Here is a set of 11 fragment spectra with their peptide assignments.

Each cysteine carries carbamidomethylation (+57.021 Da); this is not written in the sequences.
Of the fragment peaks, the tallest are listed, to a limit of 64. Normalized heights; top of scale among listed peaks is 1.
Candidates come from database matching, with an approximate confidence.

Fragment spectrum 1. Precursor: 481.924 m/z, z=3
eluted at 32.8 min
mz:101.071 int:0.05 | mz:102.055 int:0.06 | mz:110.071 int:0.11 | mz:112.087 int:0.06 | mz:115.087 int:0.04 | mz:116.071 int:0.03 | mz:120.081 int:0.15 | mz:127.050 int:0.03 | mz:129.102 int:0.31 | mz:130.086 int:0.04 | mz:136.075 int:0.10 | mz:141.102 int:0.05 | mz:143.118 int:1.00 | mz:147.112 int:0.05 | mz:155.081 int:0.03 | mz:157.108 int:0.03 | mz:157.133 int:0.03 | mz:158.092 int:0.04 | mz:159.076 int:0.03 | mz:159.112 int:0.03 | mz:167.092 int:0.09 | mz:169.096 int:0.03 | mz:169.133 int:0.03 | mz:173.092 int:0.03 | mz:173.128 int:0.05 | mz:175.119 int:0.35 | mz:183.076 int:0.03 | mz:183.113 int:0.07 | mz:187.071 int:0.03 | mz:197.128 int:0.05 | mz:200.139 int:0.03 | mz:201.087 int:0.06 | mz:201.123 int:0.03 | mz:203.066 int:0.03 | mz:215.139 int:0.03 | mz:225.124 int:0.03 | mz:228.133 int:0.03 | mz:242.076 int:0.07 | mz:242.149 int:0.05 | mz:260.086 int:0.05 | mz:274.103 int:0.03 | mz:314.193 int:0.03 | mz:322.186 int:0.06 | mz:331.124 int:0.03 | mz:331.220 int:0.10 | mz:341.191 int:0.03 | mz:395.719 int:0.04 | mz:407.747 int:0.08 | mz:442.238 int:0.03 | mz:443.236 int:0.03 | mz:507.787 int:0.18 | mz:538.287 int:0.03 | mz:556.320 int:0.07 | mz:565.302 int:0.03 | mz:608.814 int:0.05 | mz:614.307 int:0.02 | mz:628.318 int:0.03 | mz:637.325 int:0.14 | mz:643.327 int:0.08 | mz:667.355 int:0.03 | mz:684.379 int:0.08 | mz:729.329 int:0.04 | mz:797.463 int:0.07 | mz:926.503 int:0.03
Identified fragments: y1 = 175.119; y2 = 331.220; y6++ = 407.747; y8++ = 507.787; y9++ = 565.302; y10++ = 608.814; y11++ = 637.325; b3 = 228.133; y1-H2O = 157.108; y1-NH3 = 158.092; y2-NH3 = 314.193; y3-NH3 = 443.236; y4-NH3 = 556.320; y5-NH3 = 684.379; y6-NH3 = 797.463; y7-NH3 = 926.503; y11-H2O++ = 628.318; a2 = 143.118; a3 = 200.139; int(DA-CO) = 159.076; int(AE-CO) = 173.092; int(AE-H2O) = 183.076; int(DA) = 187.071; int(AE) = 201.087; int(SD) = 203.066; int(GSD-H2O) = 242.076; int(LQ) = 242.149; int(GSD) = 260.086; int(SDA) = 274.103; int(GSDA) = 331.124; Q immonium = 101.071; E immonium = 102.055; R-NH3 immonium = 112.087
Putative IDs:
#1 GLGSDAELQIERR - 99%
Calculated monoisotopic mass: 1442.7478 Da
Backbone bonds with an ion: 7 of 12

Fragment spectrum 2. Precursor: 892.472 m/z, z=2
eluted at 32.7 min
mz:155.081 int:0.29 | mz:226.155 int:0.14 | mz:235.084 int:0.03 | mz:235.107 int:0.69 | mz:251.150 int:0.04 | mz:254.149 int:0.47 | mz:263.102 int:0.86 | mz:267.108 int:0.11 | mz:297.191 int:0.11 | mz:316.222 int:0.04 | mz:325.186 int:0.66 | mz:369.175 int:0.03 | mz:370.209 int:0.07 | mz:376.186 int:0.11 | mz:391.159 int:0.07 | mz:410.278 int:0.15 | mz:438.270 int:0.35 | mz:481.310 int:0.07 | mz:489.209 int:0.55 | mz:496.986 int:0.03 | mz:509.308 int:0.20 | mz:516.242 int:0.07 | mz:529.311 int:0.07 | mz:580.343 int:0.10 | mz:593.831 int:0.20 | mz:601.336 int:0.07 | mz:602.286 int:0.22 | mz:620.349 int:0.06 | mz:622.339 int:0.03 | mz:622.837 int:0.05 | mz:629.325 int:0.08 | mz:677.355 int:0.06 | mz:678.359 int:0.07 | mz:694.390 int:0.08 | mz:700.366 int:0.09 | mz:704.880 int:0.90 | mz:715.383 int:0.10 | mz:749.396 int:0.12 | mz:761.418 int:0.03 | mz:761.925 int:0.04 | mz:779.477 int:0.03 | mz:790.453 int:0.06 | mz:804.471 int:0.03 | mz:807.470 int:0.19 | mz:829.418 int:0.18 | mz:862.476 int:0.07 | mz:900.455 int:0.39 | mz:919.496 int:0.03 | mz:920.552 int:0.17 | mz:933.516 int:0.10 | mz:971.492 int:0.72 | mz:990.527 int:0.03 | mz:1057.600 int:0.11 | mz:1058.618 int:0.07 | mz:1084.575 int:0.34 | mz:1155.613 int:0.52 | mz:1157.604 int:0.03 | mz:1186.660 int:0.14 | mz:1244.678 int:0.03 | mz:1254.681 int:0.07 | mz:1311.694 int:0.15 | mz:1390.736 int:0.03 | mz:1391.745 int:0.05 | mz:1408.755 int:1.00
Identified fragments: y4 = 489.209; y5 = 602.286; y7 = 829.418; y8 = 900.455; y9 = 971.492; y10 = 1084.575; y11 = 1155.613; y12 = 1254.681; y13 = 1311.694; y14 = 1408.755; y14++ = 704.880; y15++ = 761.418; b2 = 263.102; b3 = 376.186; b6 = 629.325; b7 = 700.366; y14-H2O = 1390.736; a2 = 235.107; a6 = 601.336; int(PG) = 155.081; int(IH) = 251.150; int(PGV) = 254.149; int(HE) = 267.108; int(PGVA) = 325.186; int(IAAN) = 370.209; int(PGVAI) = 438.270; int(PGVAIA) = 509.308; y15++ 13C = 761.925
Putative IDs:
#1 DFIPGVAIAANIIHEGF - 99%
Calculated monoisotopic mass: 1782.9305 Da
Backbone bonds with an ion: 11 of 16

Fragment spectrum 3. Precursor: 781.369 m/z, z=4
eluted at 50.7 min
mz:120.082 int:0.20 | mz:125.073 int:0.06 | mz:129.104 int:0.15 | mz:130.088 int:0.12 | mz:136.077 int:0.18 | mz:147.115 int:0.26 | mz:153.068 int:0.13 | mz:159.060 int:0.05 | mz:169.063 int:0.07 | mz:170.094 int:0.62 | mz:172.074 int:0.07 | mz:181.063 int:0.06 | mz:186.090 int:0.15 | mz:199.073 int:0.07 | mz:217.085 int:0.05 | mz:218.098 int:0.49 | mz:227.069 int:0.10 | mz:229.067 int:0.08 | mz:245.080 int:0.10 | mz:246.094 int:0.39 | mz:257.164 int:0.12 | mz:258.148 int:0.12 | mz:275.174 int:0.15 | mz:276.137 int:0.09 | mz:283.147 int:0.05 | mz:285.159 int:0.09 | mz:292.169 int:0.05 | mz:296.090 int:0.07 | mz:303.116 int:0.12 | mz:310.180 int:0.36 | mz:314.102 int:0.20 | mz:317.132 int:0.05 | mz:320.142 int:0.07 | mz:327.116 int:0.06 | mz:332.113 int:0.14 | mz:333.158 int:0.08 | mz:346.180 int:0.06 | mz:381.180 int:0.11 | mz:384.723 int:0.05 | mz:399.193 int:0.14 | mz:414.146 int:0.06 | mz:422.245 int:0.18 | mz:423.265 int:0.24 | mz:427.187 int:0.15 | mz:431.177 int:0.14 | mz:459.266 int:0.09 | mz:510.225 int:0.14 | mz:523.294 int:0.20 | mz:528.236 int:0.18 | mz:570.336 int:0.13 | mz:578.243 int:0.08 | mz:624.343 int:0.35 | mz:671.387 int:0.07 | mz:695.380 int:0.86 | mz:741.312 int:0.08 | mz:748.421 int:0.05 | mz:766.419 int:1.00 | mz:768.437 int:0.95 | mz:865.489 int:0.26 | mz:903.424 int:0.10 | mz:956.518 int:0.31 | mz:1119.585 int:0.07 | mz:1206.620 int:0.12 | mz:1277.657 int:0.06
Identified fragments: y1 = 147.115; y2 = 275.174; y3 = 422.245; y4 = 523.294; y5 = 624.343; y6 = 695.380; y7 = 766.419; y8 = 865.489; y20++ = 1119.585; y1-H2O = 129.104; y1-NH3 = 130.088; y2-H2O = 257.164; y2-NH3 = 258.148; int(EDS-H2O) = 314.102; int(EDS) = 332.113; F immonium = 120.082; Y immonium = 136.077
Putative IDs:
#1 YQMCSSQKPASQREDSLTCVAATTFQK - 90%
Calculated monoisotopic mass: 3121.4267 Da
Backbone bonds with an ion: 9 of 26

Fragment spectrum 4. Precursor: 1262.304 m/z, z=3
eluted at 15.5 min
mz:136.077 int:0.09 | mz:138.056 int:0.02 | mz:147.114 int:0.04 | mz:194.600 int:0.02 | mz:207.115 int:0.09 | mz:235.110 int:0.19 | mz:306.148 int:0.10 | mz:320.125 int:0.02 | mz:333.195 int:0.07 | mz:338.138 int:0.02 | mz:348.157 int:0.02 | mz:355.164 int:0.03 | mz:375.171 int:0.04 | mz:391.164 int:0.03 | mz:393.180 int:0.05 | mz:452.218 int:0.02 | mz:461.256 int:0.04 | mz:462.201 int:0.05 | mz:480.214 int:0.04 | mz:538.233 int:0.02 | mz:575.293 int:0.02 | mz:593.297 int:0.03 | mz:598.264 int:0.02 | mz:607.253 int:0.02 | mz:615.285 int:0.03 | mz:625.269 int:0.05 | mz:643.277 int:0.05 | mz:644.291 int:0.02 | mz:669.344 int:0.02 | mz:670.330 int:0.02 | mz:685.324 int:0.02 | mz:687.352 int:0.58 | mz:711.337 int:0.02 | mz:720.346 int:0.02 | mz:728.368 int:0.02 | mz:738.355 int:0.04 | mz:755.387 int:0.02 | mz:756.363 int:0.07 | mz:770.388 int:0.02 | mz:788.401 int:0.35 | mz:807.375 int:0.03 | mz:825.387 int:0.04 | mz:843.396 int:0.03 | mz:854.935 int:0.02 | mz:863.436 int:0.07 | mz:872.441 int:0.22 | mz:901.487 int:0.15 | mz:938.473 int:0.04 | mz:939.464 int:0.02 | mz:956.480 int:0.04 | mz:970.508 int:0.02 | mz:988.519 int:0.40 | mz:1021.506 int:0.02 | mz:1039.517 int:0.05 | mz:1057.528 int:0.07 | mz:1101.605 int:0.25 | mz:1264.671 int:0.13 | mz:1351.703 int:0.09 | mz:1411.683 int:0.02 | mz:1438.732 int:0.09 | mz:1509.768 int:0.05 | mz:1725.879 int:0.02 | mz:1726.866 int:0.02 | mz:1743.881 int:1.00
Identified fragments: y1 = 147.114; y2 = 333.195; y3 = 461.256; y5 = 687.352; y6 = 788.401; y7 = 901.487; y8 = 988.519; y9 = 1101.605; y10 = 1264.671; y11 = 1351.703; y12 = 1438.732; y13 = 1509.768; y13++ = 755.387; y15 = 1743.881; y15++ = 872.441; b33++ = 1726.866; y5-H2O = 669.344; y5-NH3 = 670.330; y6-H2O = 770.388; y8-H2O = 970.508; y15-H2O = 1725.879; y15-H2O++ = 863.436; int(YA-CO) = 207.115; int(YA) = 235.110; int(YAA) = 306.148; int(SSY-H2O) = 320.125; int(SSY) = 338.138; int(PEQ) = 355.164; int(YAAS) = 393.180; Y immonium = 136.077
Putative IDs:
#1 SSPVKAGVETTTPSKQSNNKYAASSYLSLTPEQWK - 90%
Calculated monoisotopic mass: 3783.8955 Da
Backbone bonds with an ion: 13 of 34

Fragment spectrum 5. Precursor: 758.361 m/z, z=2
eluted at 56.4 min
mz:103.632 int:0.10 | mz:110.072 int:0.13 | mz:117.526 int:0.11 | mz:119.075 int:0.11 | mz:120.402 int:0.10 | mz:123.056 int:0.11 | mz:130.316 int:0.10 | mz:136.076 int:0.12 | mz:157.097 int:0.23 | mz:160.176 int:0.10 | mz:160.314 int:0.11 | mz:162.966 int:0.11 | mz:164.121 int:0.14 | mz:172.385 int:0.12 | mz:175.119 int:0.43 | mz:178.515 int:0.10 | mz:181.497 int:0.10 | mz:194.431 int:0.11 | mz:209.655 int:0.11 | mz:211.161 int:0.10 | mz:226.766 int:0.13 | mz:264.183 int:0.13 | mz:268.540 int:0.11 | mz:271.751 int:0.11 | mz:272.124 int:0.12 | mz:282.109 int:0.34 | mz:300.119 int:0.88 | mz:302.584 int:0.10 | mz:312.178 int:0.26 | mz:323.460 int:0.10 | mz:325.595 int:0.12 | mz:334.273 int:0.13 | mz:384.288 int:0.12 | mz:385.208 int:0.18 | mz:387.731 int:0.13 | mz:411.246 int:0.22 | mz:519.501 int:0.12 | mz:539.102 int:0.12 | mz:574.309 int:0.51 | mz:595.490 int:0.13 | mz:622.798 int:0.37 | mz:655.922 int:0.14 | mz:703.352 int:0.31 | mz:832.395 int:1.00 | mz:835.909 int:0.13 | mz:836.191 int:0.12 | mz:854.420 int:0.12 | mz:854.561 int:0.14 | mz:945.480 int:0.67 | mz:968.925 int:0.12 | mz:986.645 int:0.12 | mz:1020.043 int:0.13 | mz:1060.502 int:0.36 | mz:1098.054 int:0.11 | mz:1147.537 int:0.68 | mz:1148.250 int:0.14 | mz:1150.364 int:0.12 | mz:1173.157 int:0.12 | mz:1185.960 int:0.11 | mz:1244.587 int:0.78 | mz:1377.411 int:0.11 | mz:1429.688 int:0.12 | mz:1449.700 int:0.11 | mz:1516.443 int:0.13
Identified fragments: y1 = 175.119; y2 = 312.178; y3 = 411.246; y4 = 574.309; y5 = 703.352; y6 = 832.395; y7 = 945.480; y8 = 1060.502; y9 = 1147.537; y10 = 1244.587; y10++ = 622.798; b2 = 272.124; int(PSD-H2O) = 282.109; int(PSD) = 300.119; H immonium = 110.072; Y immonium = 136.076
Putative IDs:
#1 (carb)-DLPSDIEEYVHR - 99%
Calculated monoisotopic mass: 1514.7001 Da
Backbone bonds with an ion: 10 of 11

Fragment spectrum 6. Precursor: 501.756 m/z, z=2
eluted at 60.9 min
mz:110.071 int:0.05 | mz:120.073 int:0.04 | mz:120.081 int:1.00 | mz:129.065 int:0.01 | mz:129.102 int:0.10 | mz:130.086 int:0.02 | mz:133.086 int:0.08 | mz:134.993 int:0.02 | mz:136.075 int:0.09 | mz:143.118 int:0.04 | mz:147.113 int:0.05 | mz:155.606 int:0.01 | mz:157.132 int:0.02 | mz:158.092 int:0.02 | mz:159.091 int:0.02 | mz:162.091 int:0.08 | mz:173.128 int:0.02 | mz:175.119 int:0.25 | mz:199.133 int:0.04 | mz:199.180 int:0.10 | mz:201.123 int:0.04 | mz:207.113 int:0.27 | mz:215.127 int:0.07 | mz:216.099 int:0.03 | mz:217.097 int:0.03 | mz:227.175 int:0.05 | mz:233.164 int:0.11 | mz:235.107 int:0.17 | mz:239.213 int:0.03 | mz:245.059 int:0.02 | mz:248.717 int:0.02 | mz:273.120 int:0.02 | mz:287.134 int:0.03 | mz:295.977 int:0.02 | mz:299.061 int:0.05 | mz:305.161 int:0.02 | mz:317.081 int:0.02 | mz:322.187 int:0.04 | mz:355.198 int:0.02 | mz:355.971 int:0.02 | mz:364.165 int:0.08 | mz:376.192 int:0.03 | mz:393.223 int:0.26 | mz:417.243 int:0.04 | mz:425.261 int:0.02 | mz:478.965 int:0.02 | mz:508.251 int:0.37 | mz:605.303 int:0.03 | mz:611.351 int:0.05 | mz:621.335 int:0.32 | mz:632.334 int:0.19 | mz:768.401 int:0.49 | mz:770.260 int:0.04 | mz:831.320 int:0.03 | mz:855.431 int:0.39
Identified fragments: y1 = 175.119; y2 = 322.187; y3 = 393.223; y4 = 508.251; y5 = 621.335; y6 = 768.401; y7 = 855.431; b2 = 235.107; y1-NH3 = 158.092; y2-NH3 = 305.161; b2-H2O = 217.097; b3-H2O = 364.165; a2 = 207.113; F immonium = 120.081
Putative IDs:
#1 FSFLDAFR - 99%
Calculated monoisotopic mass: 1001.4971 Da
Backbone bonds with an ion: 7 of 7

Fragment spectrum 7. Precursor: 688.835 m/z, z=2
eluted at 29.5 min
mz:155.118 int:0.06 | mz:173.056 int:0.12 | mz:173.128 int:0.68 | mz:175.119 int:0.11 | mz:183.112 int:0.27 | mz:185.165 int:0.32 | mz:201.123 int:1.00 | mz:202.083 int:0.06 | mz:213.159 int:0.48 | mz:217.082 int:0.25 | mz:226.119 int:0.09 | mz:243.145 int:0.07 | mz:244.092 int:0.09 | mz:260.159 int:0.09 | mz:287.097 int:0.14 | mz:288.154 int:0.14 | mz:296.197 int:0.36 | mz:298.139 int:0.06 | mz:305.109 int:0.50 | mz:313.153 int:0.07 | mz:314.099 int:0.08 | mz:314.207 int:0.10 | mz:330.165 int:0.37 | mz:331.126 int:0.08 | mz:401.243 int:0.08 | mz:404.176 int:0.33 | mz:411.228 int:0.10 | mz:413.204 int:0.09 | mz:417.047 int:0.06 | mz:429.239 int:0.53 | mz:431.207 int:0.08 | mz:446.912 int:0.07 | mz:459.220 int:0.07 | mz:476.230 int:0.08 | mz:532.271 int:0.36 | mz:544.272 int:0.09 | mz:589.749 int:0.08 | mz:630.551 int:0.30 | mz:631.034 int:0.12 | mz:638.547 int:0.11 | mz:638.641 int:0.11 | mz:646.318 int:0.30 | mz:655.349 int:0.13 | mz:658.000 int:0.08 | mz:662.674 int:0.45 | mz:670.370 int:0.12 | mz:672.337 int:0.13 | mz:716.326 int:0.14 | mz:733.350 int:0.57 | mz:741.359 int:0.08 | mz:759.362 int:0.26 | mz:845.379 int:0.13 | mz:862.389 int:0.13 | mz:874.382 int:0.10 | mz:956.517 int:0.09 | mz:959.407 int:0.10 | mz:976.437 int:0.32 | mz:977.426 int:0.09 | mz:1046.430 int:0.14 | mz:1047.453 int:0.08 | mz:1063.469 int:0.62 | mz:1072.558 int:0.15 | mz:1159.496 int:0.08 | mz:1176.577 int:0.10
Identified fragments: y3 = 305.109; y4 = 404.176; y5 = 532.271; y6 = 646.318; y7 = 733.350; y8 = 862.389; y9 = 976.437; y10 = 1063.469; b2 = 201.123; b3 = 314.207; b4 = 401.243; b10 = 1072.558; y2-NH3 = 173.056; y3-H2O = 287.097; y7-NH3 = 716.326; y8-NH3 = 845.379; y9-NH3 = 959.407; y10-NH3 = 1046.430; b2-H2O = 183.112; b3-H2O = 296.197; a2 = 173.128; int(SN) = 202.083; int(ES) = 217.082; int(NK) = 243.145; int(NE) = 244.092; int(SLS) = 288.154; int(SNE) = 331.126; int(ESNK) = 459.220
Putative IDs:
#1 ISLSNESNKVN(deam)GN - 85%
#2 ISLSNESNKVNGN(deam) - 15%
Calculated monoisotopic mass: 1375.6579 Da
Backbone bonds with an ion: 9 of 12

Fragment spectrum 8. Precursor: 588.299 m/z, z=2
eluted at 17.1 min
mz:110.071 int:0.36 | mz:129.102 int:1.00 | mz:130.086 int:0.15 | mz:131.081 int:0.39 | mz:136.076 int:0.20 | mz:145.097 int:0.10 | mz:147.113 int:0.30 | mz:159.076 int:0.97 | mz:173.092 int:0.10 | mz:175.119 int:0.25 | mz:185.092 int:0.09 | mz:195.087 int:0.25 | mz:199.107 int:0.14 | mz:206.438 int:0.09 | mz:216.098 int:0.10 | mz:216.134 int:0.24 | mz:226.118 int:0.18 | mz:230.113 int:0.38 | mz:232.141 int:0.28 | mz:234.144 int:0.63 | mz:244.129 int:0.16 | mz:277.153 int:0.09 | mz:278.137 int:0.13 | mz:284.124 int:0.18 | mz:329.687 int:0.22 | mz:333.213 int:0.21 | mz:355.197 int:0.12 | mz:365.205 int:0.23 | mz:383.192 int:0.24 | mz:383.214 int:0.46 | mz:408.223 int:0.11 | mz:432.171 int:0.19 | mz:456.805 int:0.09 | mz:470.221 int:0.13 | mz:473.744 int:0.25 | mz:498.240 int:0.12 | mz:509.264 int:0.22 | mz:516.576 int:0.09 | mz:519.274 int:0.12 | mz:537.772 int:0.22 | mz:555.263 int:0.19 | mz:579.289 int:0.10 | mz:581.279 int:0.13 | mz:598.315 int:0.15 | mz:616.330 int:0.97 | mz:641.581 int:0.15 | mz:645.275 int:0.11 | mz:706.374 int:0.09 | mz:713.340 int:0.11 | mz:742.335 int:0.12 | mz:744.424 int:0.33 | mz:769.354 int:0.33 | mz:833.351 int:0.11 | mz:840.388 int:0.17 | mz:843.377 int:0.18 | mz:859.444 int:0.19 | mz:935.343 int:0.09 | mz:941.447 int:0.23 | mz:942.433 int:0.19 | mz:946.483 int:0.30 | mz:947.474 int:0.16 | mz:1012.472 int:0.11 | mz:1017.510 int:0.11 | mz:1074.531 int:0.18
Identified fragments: y1 = 147.113; y2 = 234.144; y3 = 333.213; y5 = 519.274; y6 = 616.330; y7 = 744.424; y8 = 859.444; y9 = 946.483; y9++ = 473.744; y10 = 1017.510; y10++ = 509.264; y11 = 1074.531; y11++ = 537.772; b2 = 159.076; b3 = 230.113; b5 = 432.171; b9 = 843.377; y1-H2O = 129.102; y1-NH3 = 130.086; y2-H2O = 216.134; y6-H2O = 598.315; a2 = 131.081; precursor-H2O++ = 579.289; int(GAS) = 216.098; int(DK) = 244.129; int(PGE) = 284.124; int(PGEV) = 383.192; int(PGEVS) = 470.221
Putative IDs:
#1 TGASDKPGEVSK - 99%
Calculated monoisotopic mass: 1174.5830 Da
Backbone bonds with an ion: 10 of 11
Probably mixed in: HGSKYLATASTM(ox)DHAR (3+, m/z 587.95): y1 = 175.119; b2 = 195.087; y3 = 383.214; y4 = 498.240; y5 = 645.275; y7 = 833.351

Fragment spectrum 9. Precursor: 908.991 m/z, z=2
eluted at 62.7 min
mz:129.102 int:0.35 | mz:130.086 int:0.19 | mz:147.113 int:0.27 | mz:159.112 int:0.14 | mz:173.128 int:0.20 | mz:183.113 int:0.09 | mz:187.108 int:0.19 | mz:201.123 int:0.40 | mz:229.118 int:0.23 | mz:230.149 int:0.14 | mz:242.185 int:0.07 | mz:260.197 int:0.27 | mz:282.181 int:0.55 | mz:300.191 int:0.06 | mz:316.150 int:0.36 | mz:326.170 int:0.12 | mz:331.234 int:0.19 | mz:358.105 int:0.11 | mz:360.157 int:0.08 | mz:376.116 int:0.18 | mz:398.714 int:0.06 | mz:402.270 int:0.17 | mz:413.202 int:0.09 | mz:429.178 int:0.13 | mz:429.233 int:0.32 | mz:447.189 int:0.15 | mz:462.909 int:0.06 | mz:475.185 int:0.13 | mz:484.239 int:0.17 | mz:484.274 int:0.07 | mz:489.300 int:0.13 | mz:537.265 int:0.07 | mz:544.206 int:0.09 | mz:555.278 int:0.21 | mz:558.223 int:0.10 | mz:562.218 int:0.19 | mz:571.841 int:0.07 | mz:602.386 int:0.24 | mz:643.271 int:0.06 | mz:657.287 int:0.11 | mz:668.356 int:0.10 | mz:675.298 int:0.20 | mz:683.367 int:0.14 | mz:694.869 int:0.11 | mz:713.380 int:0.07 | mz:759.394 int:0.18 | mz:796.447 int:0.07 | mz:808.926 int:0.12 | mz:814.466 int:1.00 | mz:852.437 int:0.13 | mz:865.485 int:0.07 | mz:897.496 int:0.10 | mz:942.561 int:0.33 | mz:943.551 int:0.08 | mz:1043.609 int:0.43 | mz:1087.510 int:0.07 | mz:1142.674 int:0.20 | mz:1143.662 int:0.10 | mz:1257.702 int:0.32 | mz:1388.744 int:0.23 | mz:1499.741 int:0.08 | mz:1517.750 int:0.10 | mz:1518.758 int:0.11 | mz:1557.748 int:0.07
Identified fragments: y1 = 147.113; y2 = 260.197; y3 = 331.234; y4 = 402.270; y5 = 489.300; y6 = 602.386; y8 = 814.466; y9 = 942.561; y10 = 1043.609; y11 = 1142.674; y11++ = 571.841; y12 = 1257.702; y13 = 1388.744; y13++ = 694.869; y14++ = 759.394; y15++ = 808.926; y16++ = 852.437; b2 = 201.123; b3 = 300.191; b4 = 429.233; b6 = 675.298; y1-H2O = 129.102; y1-NH3 = 130.086; y2-H2O = 242.185; y8-H2O = 796.447; b2-H2O = 183.113; b3-H2O = 282.181; b6-H2O = 657.287; a2 = 173.128; int(SV-CO) = 159.112; int(SV) = 187.108; int(VE) = 229.118; int(TK) = 230.149; int(SVE) = 316.150; int(PDL) = 326.170; int(EMD-H2O) = 358.105; int(VEM) = 360.157; int(EMD) = 376.116; int(PDLS) = 413.202; int(SVEM) = 447.189; int(VEMD) = 475.185; int(PDLSA) = 484.239; int(PDLSAA) = 555.278
Putative IDs:
#1 ISVEMDVTKPDLSAALK - 99%
Calculated monoisotopic mass: 1815.9652 Da
Backbone bonds with an ion: 15 of 16

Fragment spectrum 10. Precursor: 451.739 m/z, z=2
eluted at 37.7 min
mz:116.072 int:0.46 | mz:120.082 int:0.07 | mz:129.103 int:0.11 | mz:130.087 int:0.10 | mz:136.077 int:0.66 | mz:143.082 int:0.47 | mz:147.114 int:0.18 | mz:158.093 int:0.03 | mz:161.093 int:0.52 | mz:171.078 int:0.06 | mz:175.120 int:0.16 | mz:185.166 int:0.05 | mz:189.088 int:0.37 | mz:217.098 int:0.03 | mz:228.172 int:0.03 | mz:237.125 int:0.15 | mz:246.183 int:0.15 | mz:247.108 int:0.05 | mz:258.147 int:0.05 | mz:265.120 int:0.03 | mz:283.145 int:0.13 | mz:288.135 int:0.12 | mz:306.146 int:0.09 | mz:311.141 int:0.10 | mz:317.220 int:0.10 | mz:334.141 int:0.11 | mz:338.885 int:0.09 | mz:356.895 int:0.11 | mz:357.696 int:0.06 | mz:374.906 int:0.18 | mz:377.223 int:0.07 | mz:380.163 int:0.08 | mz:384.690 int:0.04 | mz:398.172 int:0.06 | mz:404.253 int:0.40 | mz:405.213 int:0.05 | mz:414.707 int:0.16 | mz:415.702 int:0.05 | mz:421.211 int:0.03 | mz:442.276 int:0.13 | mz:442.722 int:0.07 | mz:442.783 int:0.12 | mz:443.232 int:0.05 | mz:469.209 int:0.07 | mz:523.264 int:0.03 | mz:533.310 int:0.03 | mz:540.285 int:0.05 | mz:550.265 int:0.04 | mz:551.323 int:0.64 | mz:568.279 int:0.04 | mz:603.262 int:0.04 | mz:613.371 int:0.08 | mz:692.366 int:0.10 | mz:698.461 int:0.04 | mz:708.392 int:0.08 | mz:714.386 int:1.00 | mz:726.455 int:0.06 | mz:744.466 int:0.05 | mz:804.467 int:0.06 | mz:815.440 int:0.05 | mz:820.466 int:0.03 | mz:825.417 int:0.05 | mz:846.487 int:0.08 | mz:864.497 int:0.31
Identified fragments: y1 = 147.114; y2 = 246.183; y3 = 317.220; y4 = 404.253; y5 = 551.323; y6 = 714.386; y6++ = 357.696; y7 = 815.440; b2 = 189.088; y1-H2O = 129.103; y1-NH3 = 130.087; y2-H2O = 228.172; y5-H2O = 533.310; b2-H2O = 171.078; b3-H2O = 334.141; a2 = 161.093; int(TY-CO) = 237.125; int(TY-H2O) = 247.108; int(SAV) = 258.147; int(TY) = 265.120; int(YF-CO) = 283.145; int(FSA-H2O) = 288.135; int(FSA) = 306.146; int(YF) = 311.141; int(YFS-H2O) = 380.163; int(YFS) = 398.172; int(FSAV) = 405.213; int(YFSA) = 469.209; F immonium = 120.082; Y immonium = 136.077
Putative IDs:
#1 STYFSAVK - 99%
Calculated monoisotopic mass: 901.4545 Da
Backbone bonds with an ion: 7 of 7

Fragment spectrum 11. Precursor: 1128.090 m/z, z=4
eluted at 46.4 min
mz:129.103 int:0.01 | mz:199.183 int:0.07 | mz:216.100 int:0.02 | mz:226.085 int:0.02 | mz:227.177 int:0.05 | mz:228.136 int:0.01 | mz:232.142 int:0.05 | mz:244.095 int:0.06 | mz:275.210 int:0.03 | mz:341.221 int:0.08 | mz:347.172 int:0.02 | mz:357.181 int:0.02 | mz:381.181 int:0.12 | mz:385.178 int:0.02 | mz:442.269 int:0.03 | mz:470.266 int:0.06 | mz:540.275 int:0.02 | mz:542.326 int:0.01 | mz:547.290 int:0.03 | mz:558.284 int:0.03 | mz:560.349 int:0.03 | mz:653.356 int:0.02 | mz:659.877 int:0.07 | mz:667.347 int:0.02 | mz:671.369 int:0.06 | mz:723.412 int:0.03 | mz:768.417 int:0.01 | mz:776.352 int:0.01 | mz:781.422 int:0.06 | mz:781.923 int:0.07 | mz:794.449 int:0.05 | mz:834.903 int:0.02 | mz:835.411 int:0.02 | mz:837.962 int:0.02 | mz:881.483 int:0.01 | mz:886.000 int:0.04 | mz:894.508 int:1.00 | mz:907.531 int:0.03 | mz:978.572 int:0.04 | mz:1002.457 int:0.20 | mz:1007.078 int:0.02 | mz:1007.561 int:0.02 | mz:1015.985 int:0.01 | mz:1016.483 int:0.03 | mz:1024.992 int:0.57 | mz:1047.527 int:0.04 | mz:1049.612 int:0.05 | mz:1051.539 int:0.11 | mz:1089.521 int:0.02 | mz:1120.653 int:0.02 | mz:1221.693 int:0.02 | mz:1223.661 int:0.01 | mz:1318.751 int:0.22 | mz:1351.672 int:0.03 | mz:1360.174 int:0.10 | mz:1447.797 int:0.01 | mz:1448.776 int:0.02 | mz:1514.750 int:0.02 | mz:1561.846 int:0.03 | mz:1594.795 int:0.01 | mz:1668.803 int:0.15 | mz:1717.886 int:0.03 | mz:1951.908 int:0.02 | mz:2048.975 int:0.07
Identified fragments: y2 = 232.142; y3 = 347.172; y5 = 547.290; y9 = 1002.457; y10++ = 558.284; y16 = 1668.803; y16++ = 834.903; y19 = 1951.908; y20 = 2048.975; y20++ = 1024.992; y21++ = 1089.521; y26++ = 1360.174; y20-H2O++ = 1015.985; y20-NH3++ = 1016.483; y26-NH3++ = 1351.672; int(EPPG) = 381.181; y16++ 13C = 835.411
Putative IDs:
#1 LRRELIELRNKVNRLLDSLEPPGEPGPSTNIPENDTVDGR - 90%
Calculated monoisotopic mass: 4508.3736 Da
Backbone bonds with an ion: 10 of 39

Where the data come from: Sample origin: Homo sapiens. The fragments were produced by HCD.